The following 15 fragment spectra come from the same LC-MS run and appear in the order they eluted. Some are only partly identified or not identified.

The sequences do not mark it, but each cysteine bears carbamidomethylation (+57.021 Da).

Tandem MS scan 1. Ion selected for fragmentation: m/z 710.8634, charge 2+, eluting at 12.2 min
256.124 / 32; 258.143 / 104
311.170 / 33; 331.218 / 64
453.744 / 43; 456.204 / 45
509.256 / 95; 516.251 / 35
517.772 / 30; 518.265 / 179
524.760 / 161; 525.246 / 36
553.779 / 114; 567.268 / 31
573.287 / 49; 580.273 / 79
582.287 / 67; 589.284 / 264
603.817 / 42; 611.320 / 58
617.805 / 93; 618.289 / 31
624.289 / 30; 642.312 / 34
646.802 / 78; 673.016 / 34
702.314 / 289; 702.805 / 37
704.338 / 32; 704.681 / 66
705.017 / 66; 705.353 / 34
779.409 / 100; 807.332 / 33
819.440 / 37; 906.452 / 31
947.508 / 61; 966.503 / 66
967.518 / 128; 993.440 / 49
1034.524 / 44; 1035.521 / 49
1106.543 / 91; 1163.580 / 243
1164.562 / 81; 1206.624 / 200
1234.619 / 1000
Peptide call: GAPASARPAPASEAPA (85%)
Elemental formula: C60H97N19O21
Theoretical neutral mass: 1419.7106 Da
Termini: one end was not made by the enzyme
Residues the ladder does not order: G1-A6, P8-A9, P10-A11, P15-A16
Ions assigned:
mz,ion
1234.619,b14+
1163.580,b13+
1206.624,a14+
553.779,y12-H2O++
258.143,y3+
779.409,b9+
509.256,b12-NH3++
617.805,b14++
1106.543,y12-H2O+
582.287,b13++
966.503,y10+
947.508,b11+
611.320,b7+
573.287,b13-H2O++
1035.521,b12+ 13C
456.204,y5-H2O+
1034.524,b12+
642.312,y7+
624.289,y7-H2O+
517.772,b12++

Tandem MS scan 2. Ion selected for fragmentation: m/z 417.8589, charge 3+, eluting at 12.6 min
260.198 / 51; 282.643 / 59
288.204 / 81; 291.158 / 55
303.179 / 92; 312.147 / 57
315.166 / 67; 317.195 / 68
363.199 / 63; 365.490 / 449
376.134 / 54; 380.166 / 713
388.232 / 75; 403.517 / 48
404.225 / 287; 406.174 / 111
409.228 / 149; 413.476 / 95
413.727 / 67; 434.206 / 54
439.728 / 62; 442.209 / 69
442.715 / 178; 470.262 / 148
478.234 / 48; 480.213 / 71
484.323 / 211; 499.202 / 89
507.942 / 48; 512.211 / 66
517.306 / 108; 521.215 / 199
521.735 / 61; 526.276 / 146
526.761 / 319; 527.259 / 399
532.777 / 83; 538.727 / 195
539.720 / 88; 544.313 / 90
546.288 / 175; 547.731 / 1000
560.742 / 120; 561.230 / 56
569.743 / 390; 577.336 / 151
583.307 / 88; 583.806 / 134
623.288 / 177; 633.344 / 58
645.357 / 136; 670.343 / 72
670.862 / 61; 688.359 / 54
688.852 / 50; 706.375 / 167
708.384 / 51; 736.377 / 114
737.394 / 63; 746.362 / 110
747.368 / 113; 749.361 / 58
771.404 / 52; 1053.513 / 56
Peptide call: IPTEAANEAAAR, carrying a calcium ion in place of two protons (+37.947 Da) at an undetermined site (40%)
Ions assigned:
mz,ion
380.166,y11+++
569.743,y11++
521.215,y10++
560.742,y11-H2O++
406.174,y8++
583.307,b6+
388.232,y4+
317.195,y3+
512.211,y10-H2O++
561.230,y11-NH3++

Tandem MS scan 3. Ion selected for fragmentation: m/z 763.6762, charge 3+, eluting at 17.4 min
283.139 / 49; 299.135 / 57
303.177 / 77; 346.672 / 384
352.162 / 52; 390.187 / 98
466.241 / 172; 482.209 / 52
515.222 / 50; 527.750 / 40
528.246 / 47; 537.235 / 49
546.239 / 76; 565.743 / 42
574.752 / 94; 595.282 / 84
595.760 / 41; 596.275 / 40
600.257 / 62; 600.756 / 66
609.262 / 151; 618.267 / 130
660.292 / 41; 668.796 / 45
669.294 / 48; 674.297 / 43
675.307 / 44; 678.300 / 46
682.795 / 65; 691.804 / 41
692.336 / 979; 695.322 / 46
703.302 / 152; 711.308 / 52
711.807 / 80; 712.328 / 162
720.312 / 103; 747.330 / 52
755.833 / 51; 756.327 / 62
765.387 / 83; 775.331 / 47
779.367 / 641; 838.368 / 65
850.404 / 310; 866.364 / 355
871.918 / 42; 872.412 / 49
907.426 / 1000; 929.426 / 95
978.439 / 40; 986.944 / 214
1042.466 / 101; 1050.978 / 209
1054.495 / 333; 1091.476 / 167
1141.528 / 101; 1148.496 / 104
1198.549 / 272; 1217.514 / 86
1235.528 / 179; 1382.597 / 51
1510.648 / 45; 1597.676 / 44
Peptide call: STQDDRYPQGSFGASPEYGAR (99%)
Elemental formula: C97H141N29O36
Theoretical neutral mass: 2288.0094 Da
Termini: one end was not made by the enzyme
Residues the ladder does not order: S1-T2, G19-R21
Ions assigned:
mz,ion
907.426,y9+
692.336,y6+
779.367,y7+
346.672,y6++
866.364,b7+
1054.495,y10+
850.404,y8+
1198.549,y12+
986.944,y18++
1050.978,y19++
1235.528,b11+
466.241,y4+
1091.476,b9+
712.328,y14++
703.302,b6+
609.262,b11-H2O++
618.267,b11++
1148.496,b10+
720.312,b13++
1141.528,y11+
1042.466,y19-NH3++
390.187,y7++
929.426,y17++
574.752,b10++
1217.514,b11-H2O+
595.282,y5+
711.807,b13-NH3++
303.177,y3+
546.239,b9++
838.368,a7+
682.795,b12-H2O++
299.135,b3-H2O+
482.209,b8++
711.308,b13-H2O++
755.833,b14++
1382.597,b12+
515.222,internal QDDR
283.139,internal PQG
537.235,b9-H2O++
1510.648,b14+
1597.676,b15+
675.307,y6-NH3+
565.743,b10-H2O++
871.918,y16++
691.804,b12++
978.439,y18-NH3++
527.750,y10++

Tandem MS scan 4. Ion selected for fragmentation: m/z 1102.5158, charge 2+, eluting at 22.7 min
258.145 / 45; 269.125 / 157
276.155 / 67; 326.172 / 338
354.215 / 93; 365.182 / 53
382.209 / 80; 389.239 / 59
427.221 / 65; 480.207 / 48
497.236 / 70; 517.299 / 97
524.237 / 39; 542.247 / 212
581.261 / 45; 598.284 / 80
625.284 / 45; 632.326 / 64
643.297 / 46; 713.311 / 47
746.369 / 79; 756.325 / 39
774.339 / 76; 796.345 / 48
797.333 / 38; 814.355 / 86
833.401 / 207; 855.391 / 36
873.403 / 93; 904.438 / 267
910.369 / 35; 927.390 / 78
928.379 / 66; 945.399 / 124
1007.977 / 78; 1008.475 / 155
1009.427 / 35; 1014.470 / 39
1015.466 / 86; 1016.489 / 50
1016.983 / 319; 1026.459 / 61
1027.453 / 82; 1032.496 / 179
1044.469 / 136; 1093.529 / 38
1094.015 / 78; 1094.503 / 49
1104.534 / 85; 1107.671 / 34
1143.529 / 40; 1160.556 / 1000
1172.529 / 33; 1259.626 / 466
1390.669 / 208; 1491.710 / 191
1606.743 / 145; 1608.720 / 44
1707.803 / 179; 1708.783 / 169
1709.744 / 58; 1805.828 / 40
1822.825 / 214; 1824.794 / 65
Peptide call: GNPLDTDTMVGAQASNDQLEK (99%)
Elemental formula: C89H146N26O37S
Theoretical neutral mass: 2203.0063 Da
Termini: one end was not made by the enzyme
Residues the ladder does not order: G1-N2, G11-A12, E20-K21
Ions assigned:
mz,ion
1160.556,y11+
1259.626,y12+
326.172,internal PLD
1016.983,y19++
904.438,y8+
1822.825,y17+
542.247,internal PLDTD
1390.669,y13+
833.401,y7+
1491.710,y14+
1707.803,y16+
1032.496,y9+
269.125,b3+
1008.475,y19-NH3++
1606.743,y15+
1044.469,b10+
945.399,b9+
517.299,y4+
354.215,a4+
1015.466,y9-NH3+
814.355,b8+
382.209,b4+
598.284,b6+
746.369,y6+
1007.977,y19-H2O++
927.390,b9-H2O+
497.236,b5+
276.155,y2+
928.379,b9-NH3+
427.221,internal PLDT
632.326,y5+
1026.459,b10-H2O+
389.239,y3+
365.182,b4-NH3+
796.345,b8-H2O+
480.207,b5-NH3+
713.311,b7+
643.297,internal PLDTDT
258.145,y2-H2O+
581.261,b6-NH3+
1143.529,y11-NH3+
797.333,b8-NH3+
1172.529,b12+

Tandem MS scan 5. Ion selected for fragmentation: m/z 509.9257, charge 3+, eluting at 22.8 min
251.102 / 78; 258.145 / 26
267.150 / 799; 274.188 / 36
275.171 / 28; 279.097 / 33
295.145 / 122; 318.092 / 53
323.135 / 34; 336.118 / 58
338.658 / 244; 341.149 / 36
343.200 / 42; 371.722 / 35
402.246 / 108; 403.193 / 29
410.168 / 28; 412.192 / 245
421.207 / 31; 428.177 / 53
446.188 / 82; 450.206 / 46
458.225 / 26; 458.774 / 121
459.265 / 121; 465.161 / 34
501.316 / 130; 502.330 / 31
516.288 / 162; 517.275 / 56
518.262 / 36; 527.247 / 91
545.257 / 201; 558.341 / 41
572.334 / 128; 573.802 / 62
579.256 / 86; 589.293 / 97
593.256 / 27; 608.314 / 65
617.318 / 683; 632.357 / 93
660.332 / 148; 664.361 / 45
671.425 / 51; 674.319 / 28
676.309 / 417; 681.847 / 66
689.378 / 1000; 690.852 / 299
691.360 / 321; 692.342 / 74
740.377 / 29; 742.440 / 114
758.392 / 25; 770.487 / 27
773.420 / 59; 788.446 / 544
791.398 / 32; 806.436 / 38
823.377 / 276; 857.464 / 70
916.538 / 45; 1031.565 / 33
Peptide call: FFSDDKVGMVQVR (99%)
Elemental formula: C68H106N18O20S
Theoretical neutral mass: 1526.7551 Da
Termini: one end was not made by the enzyme
Residues the ladder does not order: V12-R13
Ions assigned:
mz,ion
689.378,y6+
267.150,a2+
617.318,y11++
788.446,y7+
691.360,y12++ 13C
690.852,y12++
516.288,y9++
501.316,y4+
295.145,b2+
458.774,y8++
402.246,y3+
632.357,y5+
446.188,internal SDDK
681.847,y12-H2O++
608.314,y11-H2O++
573.802,y10++
318.092,internal SDD
916.538,y8+
343.200,internal DKV
274.188,y2+
465.161,internal FSDD
1031.565,y9+
458.225,internal DDKV

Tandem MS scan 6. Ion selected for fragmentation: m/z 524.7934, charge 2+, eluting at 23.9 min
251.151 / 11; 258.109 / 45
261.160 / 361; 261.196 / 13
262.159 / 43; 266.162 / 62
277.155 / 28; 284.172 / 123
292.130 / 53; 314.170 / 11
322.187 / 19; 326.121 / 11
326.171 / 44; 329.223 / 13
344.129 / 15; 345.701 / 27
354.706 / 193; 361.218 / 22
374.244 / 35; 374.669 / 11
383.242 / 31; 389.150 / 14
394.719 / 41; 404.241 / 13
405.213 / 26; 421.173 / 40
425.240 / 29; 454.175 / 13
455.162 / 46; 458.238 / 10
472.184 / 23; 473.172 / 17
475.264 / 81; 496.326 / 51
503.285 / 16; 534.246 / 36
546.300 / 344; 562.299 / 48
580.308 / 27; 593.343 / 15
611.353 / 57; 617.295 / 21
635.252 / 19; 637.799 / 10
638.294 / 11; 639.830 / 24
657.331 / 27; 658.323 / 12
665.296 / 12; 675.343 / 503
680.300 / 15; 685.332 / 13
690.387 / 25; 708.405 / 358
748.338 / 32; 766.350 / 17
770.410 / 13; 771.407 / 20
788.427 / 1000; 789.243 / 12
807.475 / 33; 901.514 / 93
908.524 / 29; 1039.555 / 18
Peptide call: FLLEANVSR (99%)
Elemental formula: C47H77N13O14
Theoretical neutral mass: 1047.5713 Da
Termini: one end was not made by the enzyme
Residues the ladder does not order: V7-R9
Ions assigned:
mz,ion
788.427,y7+
675.343,y6+
261.160,b2+
546.300,y5+
901.514,y8+
475.264,y4+
394.719,y7++
374.244,b3+
657.331,y6-H2O+
361.218,y3+
771.407,y7-NH3+
503.285,b4+
770.410,b7-NH3+
658.323,y6-NH3+
314.170,internal LEA
458.238,y4-NH3+

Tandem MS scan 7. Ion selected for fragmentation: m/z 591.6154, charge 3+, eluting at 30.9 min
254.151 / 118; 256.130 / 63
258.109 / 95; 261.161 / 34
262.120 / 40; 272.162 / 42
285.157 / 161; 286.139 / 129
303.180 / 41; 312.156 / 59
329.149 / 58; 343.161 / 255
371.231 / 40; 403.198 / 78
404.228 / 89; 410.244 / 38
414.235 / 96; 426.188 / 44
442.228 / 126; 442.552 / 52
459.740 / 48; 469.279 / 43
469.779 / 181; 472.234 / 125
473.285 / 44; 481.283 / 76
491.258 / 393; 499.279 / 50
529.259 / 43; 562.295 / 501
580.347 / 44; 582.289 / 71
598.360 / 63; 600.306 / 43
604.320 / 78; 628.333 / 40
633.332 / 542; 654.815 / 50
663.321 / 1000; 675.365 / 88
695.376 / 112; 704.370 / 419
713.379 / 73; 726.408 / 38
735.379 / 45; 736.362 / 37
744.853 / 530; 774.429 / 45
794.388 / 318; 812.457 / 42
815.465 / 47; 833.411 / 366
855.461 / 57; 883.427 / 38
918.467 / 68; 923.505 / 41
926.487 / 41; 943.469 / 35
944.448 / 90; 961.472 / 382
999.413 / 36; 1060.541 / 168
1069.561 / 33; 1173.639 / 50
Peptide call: ANVYPMTAEVAMQLGR plus a sodium ion in place of a proton (+21.982 Da), site not determined (40%)
Ions assigned:
mz,ion
663.321,y12++
744.853,y13++
794.388,y14++
285.157,b3+
675.365,y6+
604.320,y5+
654.815,y12-NH3++
774.429,y7+
473.285,y4+
999.413,b9+

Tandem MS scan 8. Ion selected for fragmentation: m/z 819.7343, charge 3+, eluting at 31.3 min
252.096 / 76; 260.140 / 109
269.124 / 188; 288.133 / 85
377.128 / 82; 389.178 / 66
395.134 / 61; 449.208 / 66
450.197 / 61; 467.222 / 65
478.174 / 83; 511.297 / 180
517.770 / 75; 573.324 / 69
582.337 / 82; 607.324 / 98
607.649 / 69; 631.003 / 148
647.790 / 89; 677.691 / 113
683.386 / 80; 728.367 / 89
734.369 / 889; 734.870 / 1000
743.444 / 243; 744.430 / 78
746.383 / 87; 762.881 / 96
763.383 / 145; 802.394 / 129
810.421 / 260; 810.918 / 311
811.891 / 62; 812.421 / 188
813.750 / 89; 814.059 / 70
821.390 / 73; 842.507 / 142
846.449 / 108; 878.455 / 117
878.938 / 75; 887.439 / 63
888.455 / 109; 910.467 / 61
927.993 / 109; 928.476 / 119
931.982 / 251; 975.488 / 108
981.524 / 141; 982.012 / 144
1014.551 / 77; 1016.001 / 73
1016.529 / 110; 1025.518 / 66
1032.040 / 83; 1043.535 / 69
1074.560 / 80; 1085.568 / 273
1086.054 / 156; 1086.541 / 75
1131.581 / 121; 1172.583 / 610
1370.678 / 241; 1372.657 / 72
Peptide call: CSFTVSGVPSNTDLQVGLAAGGGLK plus a sodium ion in place of a proton (+21.982 Da), site not determined (40%)
Ions assigned:
mz,ion
810.918,y17++ 13C
810.421,y17++
931.982,y20++
743.444,y9+
842.507,y10+
981.524,y21++
888.455,y19++
813.750,parent-H2O+++
1032.040,y22++
478.174,b4-H2O+
377.128,b3-H2O+
814.059,parent-NH3+++
573.324,y7+
395.134,b3+

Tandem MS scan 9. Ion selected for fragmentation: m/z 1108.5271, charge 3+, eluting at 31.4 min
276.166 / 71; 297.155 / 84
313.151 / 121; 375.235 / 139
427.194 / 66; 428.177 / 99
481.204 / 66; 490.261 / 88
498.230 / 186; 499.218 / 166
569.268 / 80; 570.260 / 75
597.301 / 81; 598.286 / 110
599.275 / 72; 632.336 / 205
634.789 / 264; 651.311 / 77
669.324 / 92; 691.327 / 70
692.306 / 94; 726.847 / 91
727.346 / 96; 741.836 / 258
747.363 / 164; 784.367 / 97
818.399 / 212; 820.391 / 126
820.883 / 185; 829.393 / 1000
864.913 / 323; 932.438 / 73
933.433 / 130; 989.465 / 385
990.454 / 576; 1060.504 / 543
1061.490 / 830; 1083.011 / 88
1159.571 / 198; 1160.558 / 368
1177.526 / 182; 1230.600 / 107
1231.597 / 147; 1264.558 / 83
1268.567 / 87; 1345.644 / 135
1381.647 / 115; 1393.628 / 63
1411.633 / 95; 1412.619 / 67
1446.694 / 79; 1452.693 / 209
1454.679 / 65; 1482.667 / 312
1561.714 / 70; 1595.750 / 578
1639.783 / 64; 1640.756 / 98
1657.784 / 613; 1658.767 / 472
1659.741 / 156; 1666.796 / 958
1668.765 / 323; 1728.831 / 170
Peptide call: DVPAQEWDHVSFAIAPNTN[Deamidated]AVAGNADAADVTR (50%); alternatively DVPAQEWDHVSFAIAPNTNAVAGN[Deamidated]ADAADVTR (45%)
Ions assigned, assuming the first:
mz,ion
829.393,y17++
1666.796,b15+
1657.784,y17+
1595.750,b14+
1060.504,y11+
989.465,y10+
864.913,y18++
1482.667,b13+
741.836,b13++
818.399,y8+
632.336,y6+
1159.571,y12+
820.883,y17-NH3++
1177.526,b10+
1728.831,y18+
499.218,internal PNTN[Deamidated]A
747.363,y7+
1231.597,y13+ 13C
375.235,y3+
1345.644,y14+
820.391,y17-H2O++
313.151,internal PNT
598.286,internal PNTN[Deamidated]AV
1230.600,y13+
428.177,internal PNTN[Deamidated]
1640.756,y17-NH3+
1411.633,b12+
490.261,y4+
1083.011,b20++
297.155,internal PAQ
1264.558,b11+
1446.694,y15+
932.438,y9+
276.166,y2+
1454.679,a13+
1639.783,y17-H2O+
1393.628,b12-H2O+

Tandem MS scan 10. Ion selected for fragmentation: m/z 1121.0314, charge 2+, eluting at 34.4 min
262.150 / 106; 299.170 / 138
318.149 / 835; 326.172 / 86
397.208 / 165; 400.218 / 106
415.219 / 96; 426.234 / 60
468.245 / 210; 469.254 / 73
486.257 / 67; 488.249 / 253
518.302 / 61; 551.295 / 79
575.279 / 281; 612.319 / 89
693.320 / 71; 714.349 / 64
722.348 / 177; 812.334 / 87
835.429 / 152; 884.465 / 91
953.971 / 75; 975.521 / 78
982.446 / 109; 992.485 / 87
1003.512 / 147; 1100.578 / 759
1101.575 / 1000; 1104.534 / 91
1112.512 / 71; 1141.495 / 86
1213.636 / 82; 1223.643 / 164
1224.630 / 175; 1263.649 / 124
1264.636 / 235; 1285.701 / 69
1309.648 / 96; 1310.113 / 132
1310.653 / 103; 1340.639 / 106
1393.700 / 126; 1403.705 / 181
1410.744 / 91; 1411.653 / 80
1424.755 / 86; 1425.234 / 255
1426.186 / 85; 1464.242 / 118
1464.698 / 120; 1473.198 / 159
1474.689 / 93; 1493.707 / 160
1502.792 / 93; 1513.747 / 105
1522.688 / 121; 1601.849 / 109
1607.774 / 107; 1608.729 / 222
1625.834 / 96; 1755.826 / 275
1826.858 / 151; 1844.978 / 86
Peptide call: ETLAAFDN[Deamidated]DYPPALFSPESR (65%); alternatively ETLAAFDNDYPPALFSPESR selected as M+1 (25%)
Ions assigned, assuming the first:
mz,ion
1101.575,y10+ 13C
1100.578,y10+
575.279,y5+
488.249,y4+
1608.729,y14+
468.245,b5-H2O+
722.348,y6+
397.208,b4-H2O+
1493.707,y13+
835.429,y7+
1826.858,y16+
1003.512,y9+
1263.649,y11+
262.150,y2+
415.219,b4+
326.172,b3-H2O+
1112.512,parent-NH3++
486.257,b5+

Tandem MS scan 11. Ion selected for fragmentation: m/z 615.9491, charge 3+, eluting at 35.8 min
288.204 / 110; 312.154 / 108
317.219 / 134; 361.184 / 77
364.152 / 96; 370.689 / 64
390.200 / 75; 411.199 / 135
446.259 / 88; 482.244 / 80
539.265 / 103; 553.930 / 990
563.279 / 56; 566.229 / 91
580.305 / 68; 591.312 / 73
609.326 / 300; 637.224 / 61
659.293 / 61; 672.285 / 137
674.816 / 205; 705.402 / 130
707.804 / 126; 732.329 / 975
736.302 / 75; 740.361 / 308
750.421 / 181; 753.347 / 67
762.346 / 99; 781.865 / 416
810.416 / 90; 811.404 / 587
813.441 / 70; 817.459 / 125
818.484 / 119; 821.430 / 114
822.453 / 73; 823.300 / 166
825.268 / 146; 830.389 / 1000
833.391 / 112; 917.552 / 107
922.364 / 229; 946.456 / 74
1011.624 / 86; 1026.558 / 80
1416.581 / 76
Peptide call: GEPVDGMDVLAMYEAVK, carrying a sodium ion in place of a proton (+21.982 Da) at an undetermined site (90%)
Ions assigned:
mz,ion
830.389,y15++
553.930,y15+++
732.329,y13++
811.404,y7+
781.865,y14++
740.361,y6+
609.326,y5+
922.364,b9+
674.816,y12++
823.300,b8+
317.219,y3+
312.154,internal PVD
364.152,internal YEA
446.259,y4+
591.312,y5-H2O+
370.689,y6++
637.224,internal PVDGMD[Cation:Na]

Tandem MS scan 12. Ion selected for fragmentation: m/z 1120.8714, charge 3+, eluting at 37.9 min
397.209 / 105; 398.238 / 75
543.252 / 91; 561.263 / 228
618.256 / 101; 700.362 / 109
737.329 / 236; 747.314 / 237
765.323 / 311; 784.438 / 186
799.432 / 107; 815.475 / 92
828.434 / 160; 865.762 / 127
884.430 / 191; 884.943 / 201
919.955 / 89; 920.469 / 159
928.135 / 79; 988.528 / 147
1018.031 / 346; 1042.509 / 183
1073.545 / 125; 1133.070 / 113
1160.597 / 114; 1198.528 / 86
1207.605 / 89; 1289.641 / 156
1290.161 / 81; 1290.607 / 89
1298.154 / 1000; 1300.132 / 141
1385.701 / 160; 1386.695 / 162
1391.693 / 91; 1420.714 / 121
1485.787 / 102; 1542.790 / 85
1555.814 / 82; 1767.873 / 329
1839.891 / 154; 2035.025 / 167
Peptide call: FESGTGWPSFTQPVAPDAVTEIQDVSHGMIR selected as M+1 (90%)
Elemental formula: C149H223N39O48S
Theoretical neutral mass: 3358.5928 Da
Residues the ladder does not order: F1-W7, P8-Q12, P13-V14, P16-D17, A18-V19, T20-I22, Q23-D24, S26-R31
Ions assigned:
mz,ion
1298.154,y24++
1018.031,y19++
1767.873,y16+
765.323,b7+
747.314,b7-H2O+
737.329,a7+
884.430,y16++
1042.509,y9+
2035.025,y19+
1386.695,y12+ 13C
1385.701,y12+
1289.641,y24-NH3++
1073.545,y20-NH3++
700.362,y6+
799.432,y7+
919.955,y17++
1555.814,y14+

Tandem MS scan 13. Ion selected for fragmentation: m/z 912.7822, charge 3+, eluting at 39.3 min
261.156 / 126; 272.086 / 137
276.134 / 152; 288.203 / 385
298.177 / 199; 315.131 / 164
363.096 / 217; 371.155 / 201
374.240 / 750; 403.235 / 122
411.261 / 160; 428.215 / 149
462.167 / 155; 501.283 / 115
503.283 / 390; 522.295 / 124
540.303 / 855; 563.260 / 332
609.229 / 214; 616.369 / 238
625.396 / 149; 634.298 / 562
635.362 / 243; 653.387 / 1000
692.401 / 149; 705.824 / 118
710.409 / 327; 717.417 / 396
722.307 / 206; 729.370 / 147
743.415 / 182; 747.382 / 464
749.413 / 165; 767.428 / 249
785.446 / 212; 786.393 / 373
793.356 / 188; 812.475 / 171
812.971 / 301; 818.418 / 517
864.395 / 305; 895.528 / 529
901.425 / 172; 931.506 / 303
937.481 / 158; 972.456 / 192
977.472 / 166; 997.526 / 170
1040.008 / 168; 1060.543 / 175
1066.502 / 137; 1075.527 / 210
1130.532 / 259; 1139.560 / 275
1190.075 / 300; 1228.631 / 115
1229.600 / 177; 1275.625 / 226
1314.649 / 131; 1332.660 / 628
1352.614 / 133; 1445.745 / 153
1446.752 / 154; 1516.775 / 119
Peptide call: SDCVFIAAIN[Deamidated]GAALGGGTELALACDLR (85%)
Elemental formula: C116H190N32O40S2
Theoretical neutral mass: 2735.3259 Da
Residues the ladder does not order: S1-C3, N10-A12, G16-T18, L26-R27
Ions assigned:
mz,ion
1332.660,y13+
634.298,y5+
818.418,y7+
747.382,y6+
288.203,y2+
563.260,y4+
864.395,b8+
931.506,y8+
1275.625,y12+
363.096,b3+
609.229,b5+
722.307,b6+
793.356,b7+
1060.543,y9+
977.472,b9+
315.131,internal N[Deamidated]GAA
462.167,b4+
1446.752,y14+ 13C
1445.745,y14+
729.370,y6-H2O+
1314.649,y13-H2O+
403.235,y3+
1516.775,y15+

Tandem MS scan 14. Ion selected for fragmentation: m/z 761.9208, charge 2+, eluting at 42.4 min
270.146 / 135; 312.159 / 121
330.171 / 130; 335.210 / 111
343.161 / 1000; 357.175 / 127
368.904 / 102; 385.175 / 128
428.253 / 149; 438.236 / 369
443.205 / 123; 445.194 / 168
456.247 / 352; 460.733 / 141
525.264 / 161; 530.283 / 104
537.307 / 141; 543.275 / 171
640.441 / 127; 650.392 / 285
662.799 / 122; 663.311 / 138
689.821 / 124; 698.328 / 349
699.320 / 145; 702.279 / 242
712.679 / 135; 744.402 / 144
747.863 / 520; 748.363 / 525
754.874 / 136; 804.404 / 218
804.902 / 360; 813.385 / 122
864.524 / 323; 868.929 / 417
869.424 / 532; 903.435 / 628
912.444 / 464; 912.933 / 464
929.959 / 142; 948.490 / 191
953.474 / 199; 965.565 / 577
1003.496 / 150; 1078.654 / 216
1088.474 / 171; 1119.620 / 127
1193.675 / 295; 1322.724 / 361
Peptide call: SLEDLTTILVSGFK (99%)
Elemental formula: C69H115N15O23
Theoretical neutral mass: 1521.8290 Da
Termini: one end was not made by the enzyme
Residues the ladder does not order: S1-L2, T7-I8, S11-K14
Ions assigned:
mz,ion
965.565,y9+
438.236,y4+
1322.724,y12+
864.524,y8+
1193.675,y11+
650.392,y6+
1078.654,y10+
445.194,b4+
537.307,y5+
330.171,b3+
312.159,b3-H2O+

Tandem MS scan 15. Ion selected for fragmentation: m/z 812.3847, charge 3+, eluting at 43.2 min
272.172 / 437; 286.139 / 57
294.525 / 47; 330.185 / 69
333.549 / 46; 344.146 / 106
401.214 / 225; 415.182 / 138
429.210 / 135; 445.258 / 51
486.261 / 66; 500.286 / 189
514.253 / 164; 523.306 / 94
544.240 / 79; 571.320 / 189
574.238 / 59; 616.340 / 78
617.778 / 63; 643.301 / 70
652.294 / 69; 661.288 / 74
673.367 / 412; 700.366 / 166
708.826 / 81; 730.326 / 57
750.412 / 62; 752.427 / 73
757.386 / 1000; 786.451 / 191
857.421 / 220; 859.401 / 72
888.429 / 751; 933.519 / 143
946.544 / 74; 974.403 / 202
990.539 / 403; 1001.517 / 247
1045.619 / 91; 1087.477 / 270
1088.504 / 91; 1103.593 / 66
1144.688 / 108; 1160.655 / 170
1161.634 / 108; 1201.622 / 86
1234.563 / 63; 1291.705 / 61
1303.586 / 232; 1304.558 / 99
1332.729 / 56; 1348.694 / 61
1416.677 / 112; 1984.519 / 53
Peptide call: VEDAVESDEIFSLLMGEAVEPR (90%)
Elemental formula: C105H167N25O39S
Theoretical neutral mass: 2434.1574 Da
Residues the ladder does not order: V1-D3, D8-E9, S12-L13, P21-R22
Ions assigned:
mz,ion
757.386,y7+
888.429,y8+
272.172,y2+
1087.477,b10+
1001.517,y9+
1303.586,b12-H2O+
401.214,y3+
974.403,b9+
500.286,y4+
571.320,y5+
700.366,y6+
514.253,b5+
415.182,b4+
1416.677,b13-H2O+
344.146,b3+
1201.622,y11+
643.301,b6+
486.261,a5+
1234.563,b11+
1348.694,y12+
730.326,b7+
286.139,internal DAV

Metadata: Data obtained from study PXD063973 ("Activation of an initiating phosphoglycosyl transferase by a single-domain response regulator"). The origin of the sample is Myxococcus xanthus DK 1622. Experimental condition: strain: DK1622 background; material: cells. Cleaved with trypsin. Acquired on Orbitrap Exploris 480 with HCD.